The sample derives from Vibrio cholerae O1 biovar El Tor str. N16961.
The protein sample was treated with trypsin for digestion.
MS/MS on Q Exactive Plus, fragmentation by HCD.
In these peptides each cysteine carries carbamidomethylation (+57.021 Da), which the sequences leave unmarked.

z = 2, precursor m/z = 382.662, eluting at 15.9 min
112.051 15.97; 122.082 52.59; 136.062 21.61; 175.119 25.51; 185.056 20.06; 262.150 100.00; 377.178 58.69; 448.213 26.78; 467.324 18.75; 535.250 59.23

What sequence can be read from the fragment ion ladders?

Taking the precursor at m/z 382.662 with its charge of 2+, we get a neutral mass of 763.309 Da.

y series (read from the C-terminus; start 19.018, water plus a proton):
y1 175.119: +156.101 = R
y2 262.150: +87.031 = S
y3 377.178: +115.028 = D
y4 448.213: +71.035 = A
y5 535.250: +87.037 = S
Step from the final y ion to the whole peptide (MH+): 229.07 = a gap, perhaps D + N

From these steps alone: [gap 229.07]SADSR.

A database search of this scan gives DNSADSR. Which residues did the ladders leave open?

229.07 Da is DN, whose residues add up to 229.070.
Peptide mass: 763.310 Da (calculated).

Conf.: almost certain, 99%
Interpreted peaks: y1 175.12, y2 262.15, y3 377.18, y4 448.21, y5 535.25